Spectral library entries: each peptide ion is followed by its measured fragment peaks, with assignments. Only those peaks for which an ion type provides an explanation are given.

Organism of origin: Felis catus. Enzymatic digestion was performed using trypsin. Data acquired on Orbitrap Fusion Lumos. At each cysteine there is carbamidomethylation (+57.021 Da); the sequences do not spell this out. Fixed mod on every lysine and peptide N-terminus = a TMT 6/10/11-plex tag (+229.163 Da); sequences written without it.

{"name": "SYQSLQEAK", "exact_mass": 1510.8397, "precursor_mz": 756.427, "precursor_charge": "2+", "mzs": [136.075, 230.169, 317.201, 376.275, 447.311, 480.263, 576.353, 608.323, 667.358, 695.355, 704.410, 747.422, 747.913, 808.440, 817.497, 904.524, 1032.586, 1065.538], "intensities": [18.0, 100.0, 25.3, 37.4, 29.8, 13.9, 25.5, 37.2, 13.3, 27.6, 19.6, 27.1, 26.0, 17.3, 25.1, 40.6, 13.1, 28.3], "assignment": ["imm. Y", "cleaved tag", "b1", "y1", "y2", "b2", "y3", "b3", "a4", "b4", "y4", "precursor-H2O++", "precursor-NH3++", "b5", "y5", "y6", "y7", "b7"]}
Estimated probability: 99%

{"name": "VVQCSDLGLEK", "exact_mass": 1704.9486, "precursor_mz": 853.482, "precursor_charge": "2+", "mzs": [230.169, 301.243, 329.238, 376.275, 400.310, 428.306, 505.317, 528.370, 556.365, 618.401, 675.422, 688.398, 716.396, 788.506, 803.426, 844.472, 903.529, 918.453, 990.562, 1031.535, 1088.559, 1150.594, 1201.644, 1261.624, 1278.654, 1330.678, 1377.718], "intensities": [100.0, 34.3, 64.7, 47.7, 9.1, 42.5, 27.6, 5.4, 24.1, 14.1, 29.1, 11.7, 10.2, 50.0, 11.5, 18.2, 9.5, 59.6, 23.2, 15.7, 16.7, 31.4, 11.1, 14.1, 23.2, 15.9, 39.9], "assignment": ["cleaved tag", "a1", "b1", "y1", "a2", "b2", "y2", "a3", "b3", "y3", "y4", "a4", "b4", "y5", "b5", "precursor-H2O++", "y6", "b6", "y7", "b7", "b8", "y8", "b9", "y9-NH3", "y9", "b10", "y10"]}
Estimated probability: 99%

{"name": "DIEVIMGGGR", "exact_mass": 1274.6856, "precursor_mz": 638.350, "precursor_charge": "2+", "mzs": [104.053, 158.092, 175.118, 230.170, 329.157, 345.197, 430.285, 458.281, 460.198, 477.224, 559.328, 587.322, 590.306, 629.343, 658.395, 686.390, 689.375, 799.475, 818.418, 930.513, 931.500, 987.539], "intensities": [12.0, 10.0, 21.9, 100.0, 14.0, 35.2, 9.3, 20.2, 9.0, 7.5, 14.7, 42.4, 12.5, 13.0, 11.3, 57.2, 21.3, 43.7, 17.6, 10.2, 57.6, 9.2], "assignment": ["imm. M", "y1-NH3", "y1", "cleaved tag", "y4-NH3", "b1", "a2", "b2", "y5-NH3", "y5", "a3", "b3", "y6", "precursor-H2O++", "a4", "b4", "y7", "b5", "y8", "b6", "y9", "b7"]}
Estimated probability: 99%

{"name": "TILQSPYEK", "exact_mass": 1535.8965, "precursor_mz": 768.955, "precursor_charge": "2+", "mzs": [101.070, 136.075, 230.169, 331.217, 376.275, 416.305, 444.302, 557.385, 685.442, 760.445, 765.433, 772.473, 852.466, 963.495, 980.524, 1093.598, 1206.679], "intensities": [6.4, 8.2, 100.0, 37.7, 56.1, 9.5, 28.2, 28.2, 23.6, 16.5, 43.7, 25.4, 43.1, 14.6, 13.2, 23.3, 12.5], "assignment": ["imm. Q", "imm. Y", "cleaved tag", "b1", "y1", "a2", "b2", "b3", "b4", "precursor-NH3++", "y4", "b5", "y5", "y6-NH3", "y6", "y7", "y8"]}
Estimated probability: 99%

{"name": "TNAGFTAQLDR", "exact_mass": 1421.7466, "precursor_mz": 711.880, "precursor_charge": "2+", "mzs": [101.070, 112.086, 175.118, 230.169, 273.117, 303.222, 331.216, 386.201, 445.258, 488.301, 516.294, 573.314, 602.319, 692.385, 703.367, 720.382, 821.427, 850.432, 892.464, 907.458, 978.491, 1020.522, 1075.513, 1092.531, 1248.627], "intensities": [8.9, 8.4, 100.0, 93.5, 10.3, 11.1, 22.8, 8.8, 17.0, 10.9, 11.2, 24.9, 13.7, 12.9, 44.9, 28.8, 34.6, 12.7, 26.2, 27.9, 21.1, 29.4, 10.6, 50.4, 49.1], "assignment": ["imm. Q", "imm. R-NH3", "y1", "cleaved tag", "y2-NH3", "a1", "b1", "y3-NH3", "b2", "a3", "b3", "b4", "y5", "a5", "y6", "b5", "b6", "y7", "b7", "y8", "y9", "b8", "y10-NH3", "y10", "b10"]}
Estimated probability: 99%

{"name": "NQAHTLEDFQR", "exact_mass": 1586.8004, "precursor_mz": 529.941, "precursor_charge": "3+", "mzs": [110.071, 120.080, 158.092, 175.118, 187.143, 215.138, 230.169, 239.113, 286.150, 340.687, 344.212, 382.205, 391.211, 433.218, 438.747, 444.276, 447.752, 450.245, 472.270, 503.268, 512.273, 514.250, 515.313, 523.255, 523.936, 543.307, 560.782, 565.271, 569.787, 652.371, 676.303, 680.366, 694.313, 807.396, 890.434, 908.443, 1027.491, 1045.500], "intensities": [66.6, 6.1, 4.2, 18.5, 8.6, 3.3, 9.6, 3.1, 5.7, 35.1, 9.0, 24.4, 28.5, 3.2, 4.6, 7.3, 3.2, 39.1, 52.8, 4.1, 5.6, 11.7, 18.8, 4.3, 81.0, 100.0, 23.6, 21.7, 13.9, 3.8, 4.4, 9.0, 44.7, 52.6, 7.4, 62.4, 5.7, 7.6], "assignment": ["imm. H", "imm. F", "y1-NH3", "y1", "internal TL-CO", "internal TL", "cleaved tag", "internal HT", "y2-NH3", "b4++", "b1", "b5-H2O++", "b5++", "y3-NH3", "b6-H2O++", "a2", "b6++", "y3", "b2", "b7-H2O++", "b7++", "y8-H2O++", "a3", "y8++", "precursor-H2O+++", "b3", "b8-H2O++", "y4", "b8++", "a4", "y5-H2O", "b4", "y5", "y6", "y7-H2O", "y7", "y8-H2O", "y8"]}
Estimated probability: 99%